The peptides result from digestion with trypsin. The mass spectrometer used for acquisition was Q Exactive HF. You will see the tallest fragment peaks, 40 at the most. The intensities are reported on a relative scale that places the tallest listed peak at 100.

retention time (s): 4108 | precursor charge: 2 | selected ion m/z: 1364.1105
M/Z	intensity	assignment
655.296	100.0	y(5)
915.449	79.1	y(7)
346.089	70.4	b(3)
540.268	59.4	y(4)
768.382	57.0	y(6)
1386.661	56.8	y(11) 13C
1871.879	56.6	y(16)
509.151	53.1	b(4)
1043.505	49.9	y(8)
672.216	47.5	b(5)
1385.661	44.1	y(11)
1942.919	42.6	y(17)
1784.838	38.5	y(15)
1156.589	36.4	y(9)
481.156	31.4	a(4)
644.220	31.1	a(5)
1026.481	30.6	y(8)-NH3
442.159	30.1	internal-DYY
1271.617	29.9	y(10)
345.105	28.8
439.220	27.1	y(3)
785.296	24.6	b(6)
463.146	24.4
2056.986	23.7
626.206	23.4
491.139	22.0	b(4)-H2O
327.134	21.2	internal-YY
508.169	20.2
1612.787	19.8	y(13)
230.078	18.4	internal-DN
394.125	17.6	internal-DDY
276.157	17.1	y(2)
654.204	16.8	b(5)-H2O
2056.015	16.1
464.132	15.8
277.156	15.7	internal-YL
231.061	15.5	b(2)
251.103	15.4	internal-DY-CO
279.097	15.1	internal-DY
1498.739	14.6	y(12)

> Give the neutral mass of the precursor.
With 1.00728 as the proton mass, (m/z − 1.00728) × 2 = 2726.206 Da.

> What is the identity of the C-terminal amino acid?
Lysine (K).

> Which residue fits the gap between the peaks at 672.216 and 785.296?
It works out to 113.080, which fits leucine or isoleucine (L/I) (residue mass 113.084).

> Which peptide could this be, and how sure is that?
N[Deamidated]DDYYLASGDNINDIQFIDTYEK
Certainty: 0.95